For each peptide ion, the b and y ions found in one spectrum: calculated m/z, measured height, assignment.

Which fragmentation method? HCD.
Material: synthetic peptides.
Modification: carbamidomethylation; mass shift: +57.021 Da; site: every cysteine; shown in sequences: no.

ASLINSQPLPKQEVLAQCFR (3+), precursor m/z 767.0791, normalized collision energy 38
159.076;0.17 b2
175.119;0.26 y1
272.160;0.25 b3
322.187;0.09 y2
385.245;0.06 b4
482.218;0.17 y3
610.277;0.31 y4
639.835;0.17 y10^2
681.314;0.70 y5
688.361;0.55 y11^2
793.430;0.21 y13^2
794.398;0.82 y6
811.431;0.03 b8
893.466;0.51 y7
957.996;0.09 y16^2
1014.538;0.04 y17^2
1022.509;0.58 y8
1150.567;0.74 y9
1278.662;0.17 y10
1375.715;1.00 y11
1488.799;0.08 y12
1585.852;0.25 y13

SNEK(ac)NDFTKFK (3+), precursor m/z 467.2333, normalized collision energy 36
147.113;0.48 y1
202.082;0.41 b2
262.166;0.02 y4^2
294.181;1.00 y2
331.125;0.08 b3
335.700;0.08 y5^2
393.213;0.03 y6^2
422.276;0.32 y3
450.235;0.05 y7^2
501.230;0.04 b4
523.324;0.60 y4
535.287;0.10 y8^2
670.392;0.32 y5
730.300;0.01 b6
785.419;0.23 y6
899.462;0.31 y7
1069.568;0.03 y8

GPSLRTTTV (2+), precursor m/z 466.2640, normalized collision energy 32
118.086;0.30 y1
155.081;0.26 b2
219.134;0.25 y2
242.114;0.10 b3
256.153;0.01 b5^2
320.182;0.02 y3
355.198;0.01 b4
437.753;0.14 y8^2
511.299;0.09 b5
577.330;0.21 y5
612.346;0.06 b6
690.414;0.23 y6
713.394;0.21 b7
777.446;1.00 y7
814.442;0.12 b8

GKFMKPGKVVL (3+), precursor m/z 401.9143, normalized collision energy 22
132.102;0.39 y1
186.124;0.31 b2
231.170;0.05 y2
296.667;0.08 b5^2
306.708;0.43 y6^2
333.192;0.09 b3
345.194;0.07 b6^2
370.755;0.03 y7^2
436.275;0.05 y8^2
464.233;0.15 b4
487.286;0.08 b9^2
509.810;1.00 y9^2
515.355;0.05 y5
536.820;0.38 b10^2
592.328;0.11 b5
612.408;0.43 y6
689.380;0.04 b6
740.503;0.04 y7

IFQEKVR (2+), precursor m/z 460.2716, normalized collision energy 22
175.119;0.09 y1
261.160;0.34 b2
274.187;0.06 y2
330.195;0.28 y5^2
389.218;0.09 b3
402.282;0.12 y3
403.730;0.93 y6^2
518.261;0.04 b4
531.325;0.30 y4
659.383;1.00 y5
745.424;0.05 b6
806.452;0.25 y6

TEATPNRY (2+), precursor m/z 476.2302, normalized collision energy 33
182.081;0.03 y1
231.098;0.55 b2
275.143;0.10 y4^2
302.135;0.13 b3
325.666;0.03 y5^2
338.182;0.02 y2
403.182;0.02 b4
452.225;0.03 y3
549.278;0.69 y4
650.326;0.31 y5
721.363;1.00 y6
850.405;0.07 y7